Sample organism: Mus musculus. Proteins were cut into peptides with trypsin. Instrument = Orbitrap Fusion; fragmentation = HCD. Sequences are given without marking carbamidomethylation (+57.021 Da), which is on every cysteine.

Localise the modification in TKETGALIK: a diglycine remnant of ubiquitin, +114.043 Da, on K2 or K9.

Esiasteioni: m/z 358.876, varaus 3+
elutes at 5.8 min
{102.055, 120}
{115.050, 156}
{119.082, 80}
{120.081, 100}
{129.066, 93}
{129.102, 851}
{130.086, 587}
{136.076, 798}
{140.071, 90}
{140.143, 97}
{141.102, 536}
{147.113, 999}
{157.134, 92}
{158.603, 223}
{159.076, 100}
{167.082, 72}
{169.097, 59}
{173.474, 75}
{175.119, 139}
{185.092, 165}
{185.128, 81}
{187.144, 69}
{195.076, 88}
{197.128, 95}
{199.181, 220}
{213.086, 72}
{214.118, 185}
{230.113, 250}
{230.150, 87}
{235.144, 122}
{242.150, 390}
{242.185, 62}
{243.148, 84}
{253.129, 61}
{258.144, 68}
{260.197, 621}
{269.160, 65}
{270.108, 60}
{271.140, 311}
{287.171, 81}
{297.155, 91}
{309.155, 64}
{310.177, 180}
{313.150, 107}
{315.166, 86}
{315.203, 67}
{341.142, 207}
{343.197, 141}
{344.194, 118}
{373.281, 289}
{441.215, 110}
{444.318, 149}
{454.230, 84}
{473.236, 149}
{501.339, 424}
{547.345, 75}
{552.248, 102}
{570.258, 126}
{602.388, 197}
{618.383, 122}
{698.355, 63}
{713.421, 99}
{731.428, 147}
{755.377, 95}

Modified at K2: TK(gg)ETGALIK. On the basis of y1 at 147.113, y2 at 260.197 and y5 at 501.339, the site that fits is K2, not K9.

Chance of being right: 99%
Annotation: y1 = 147.113, y1-18 = 129.102, y2 = 260.197, y1-17 = 130.086, y5 = 501.339, int GAL = 242.150, y3 = 373.281, int TGA = 230.113, y6 = 602.388, b3 = 473.236, y4 = 444.318, y7 = 731.428, int TGAL = 343.197, imm E = 102.055, b2 = 344.194, y7-18 = 713.421, y3^2+ = 187.144, y2-18 = 242.185